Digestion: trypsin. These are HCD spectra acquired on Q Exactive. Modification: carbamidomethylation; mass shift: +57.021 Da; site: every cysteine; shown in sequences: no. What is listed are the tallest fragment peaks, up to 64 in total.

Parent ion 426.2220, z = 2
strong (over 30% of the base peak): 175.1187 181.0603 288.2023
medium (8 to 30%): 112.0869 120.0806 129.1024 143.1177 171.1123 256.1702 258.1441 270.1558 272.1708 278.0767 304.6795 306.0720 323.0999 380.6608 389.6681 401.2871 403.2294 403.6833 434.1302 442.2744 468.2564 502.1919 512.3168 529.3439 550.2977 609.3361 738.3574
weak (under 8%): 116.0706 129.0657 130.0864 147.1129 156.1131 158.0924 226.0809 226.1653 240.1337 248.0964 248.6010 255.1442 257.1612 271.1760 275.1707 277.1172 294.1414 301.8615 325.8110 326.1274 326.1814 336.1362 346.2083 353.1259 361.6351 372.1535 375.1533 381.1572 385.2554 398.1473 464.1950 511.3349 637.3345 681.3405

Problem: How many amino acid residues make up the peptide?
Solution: Number of residues: 8.

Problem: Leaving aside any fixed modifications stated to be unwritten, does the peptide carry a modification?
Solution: No reportable modification.

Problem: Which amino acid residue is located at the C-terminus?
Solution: It is lysine (K).

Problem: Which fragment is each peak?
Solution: 147.1129 y1 | 275.1707 y2 | 346.2083 y3 | 403.2294 y4 | 550.2977 y5 | 681.3405 y6 | 738.3574 y7 | 171.1123 b2 | 129.1024 y1-18 | 130.0864 y1-17 | 257.1612 y2-18 | 258.1441 y2-17 | 143.1177 a2 | 120.0806 F immonium

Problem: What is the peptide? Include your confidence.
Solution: IGMFGAQK
Conf.: 90%
Runners-up: none close

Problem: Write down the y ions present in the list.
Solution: y1, y2, y3, y4, y5, y6 and y7.